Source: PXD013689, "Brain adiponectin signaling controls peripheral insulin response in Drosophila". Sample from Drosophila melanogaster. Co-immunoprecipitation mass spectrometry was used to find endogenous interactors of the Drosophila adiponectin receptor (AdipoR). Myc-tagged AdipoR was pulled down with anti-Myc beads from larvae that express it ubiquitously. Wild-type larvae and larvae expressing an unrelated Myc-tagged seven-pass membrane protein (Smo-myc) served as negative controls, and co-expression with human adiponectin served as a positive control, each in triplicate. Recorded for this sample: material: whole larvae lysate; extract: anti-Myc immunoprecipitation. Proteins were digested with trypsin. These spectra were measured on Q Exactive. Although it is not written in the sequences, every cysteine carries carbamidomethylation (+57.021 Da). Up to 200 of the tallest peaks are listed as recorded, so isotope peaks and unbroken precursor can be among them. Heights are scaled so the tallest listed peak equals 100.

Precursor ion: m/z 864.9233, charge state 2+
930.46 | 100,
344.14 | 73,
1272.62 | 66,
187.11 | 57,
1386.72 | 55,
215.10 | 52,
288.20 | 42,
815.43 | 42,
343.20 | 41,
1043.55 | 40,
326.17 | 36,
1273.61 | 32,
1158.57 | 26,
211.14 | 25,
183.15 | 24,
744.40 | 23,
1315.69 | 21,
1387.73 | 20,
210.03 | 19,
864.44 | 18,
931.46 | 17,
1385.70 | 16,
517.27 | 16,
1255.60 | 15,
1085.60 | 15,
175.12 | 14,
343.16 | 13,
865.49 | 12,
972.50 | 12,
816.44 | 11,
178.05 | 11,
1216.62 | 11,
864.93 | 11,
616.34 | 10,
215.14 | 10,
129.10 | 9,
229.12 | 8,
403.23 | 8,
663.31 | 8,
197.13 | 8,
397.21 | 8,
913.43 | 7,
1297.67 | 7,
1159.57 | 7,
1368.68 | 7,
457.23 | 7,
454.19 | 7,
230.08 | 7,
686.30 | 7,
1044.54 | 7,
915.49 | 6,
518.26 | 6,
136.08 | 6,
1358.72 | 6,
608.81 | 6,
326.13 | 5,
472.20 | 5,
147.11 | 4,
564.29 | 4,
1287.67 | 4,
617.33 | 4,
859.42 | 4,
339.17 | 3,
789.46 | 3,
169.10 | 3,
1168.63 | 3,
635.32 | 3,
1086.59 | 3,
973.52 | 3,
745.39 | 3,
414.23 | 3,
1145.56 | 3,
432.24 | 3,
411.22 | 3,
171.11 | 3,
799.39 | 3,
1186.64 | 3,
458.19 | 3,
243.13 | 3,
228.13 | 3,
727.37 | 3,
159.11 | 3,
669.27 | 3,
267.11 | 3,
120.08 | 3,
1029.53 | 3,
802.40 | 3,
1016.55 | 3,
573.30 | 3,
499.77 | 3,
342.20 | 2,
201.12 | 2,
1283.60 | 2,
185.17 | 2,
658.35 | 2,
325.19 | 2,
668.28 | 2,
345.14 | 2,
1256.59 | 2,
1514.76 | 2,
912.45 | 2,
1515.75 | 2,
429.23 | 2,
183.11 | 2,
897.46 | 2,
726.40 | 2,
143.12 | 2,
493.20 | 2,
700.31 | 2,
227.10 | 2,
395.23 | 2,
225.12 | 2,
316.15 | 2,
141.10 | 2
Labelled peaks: 175.12 = y(1); 187.11 = a(2); 201.12 = internal VE-CO; 215.10 = b(2); 215.14 = internal EI-CO; 225.12 = internal EI-H2O; 228.13 = internal IN; 229.12 = internal VE; 230.08 = internal ND; 243.13 = internal EI; 288.20 = y(2); 316.15 = a(3); 326.13 = b(3)-H2O; 342.20 = internal VEI; 343.16 = internal IND; 344.14 = b(3); 403.23 = y(3); 429.23 = a(4); 457.23 = b(4); 458.19 = internal NDLN[Deamidated]; 472.20 = internal EIND; 517.27 = y(4); 616.34 = y(5); 668.28 = b(6)-H2O; 669.27 = b(6)-NH3; 686.30 = b(6); 727.37 = y(6)-NH3; 744.40 = y(6); 815.43 = y(7); 816.44 = y(7) isotope; 864.93 = p++; 912.45 = y(8)-H2O; 913.43 = y(8)-NH3; 930.46 = y(8); 931.46 = y(8) isotope; 1043.55 = y(9); 1044.54 = y(9) isotope; 1158.57 = y(10); 1159.57 = y(10) isotope; 1255.60 = y(11)-NH3; 1256.59 = y(11)-NH3 isotope; 1272.62 = y(11); 1368.68 = y(12)-NH3; 1385.70 = y(12); 1514.76 = y(13); 1515.75 = y(13) isotope
Possible identities:
* DVEINDLN[Deamidated]AQVNDLR (firm)
Formula: C71H117N21O29 | Theoretical neutral mass: 1727.8326 Da | Precursor error: -0.3 ppm | Matched intensity: 58% | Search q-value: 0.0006 | Neutral mass: 1727.832 Da | Order not shown by the fragments: D1-V2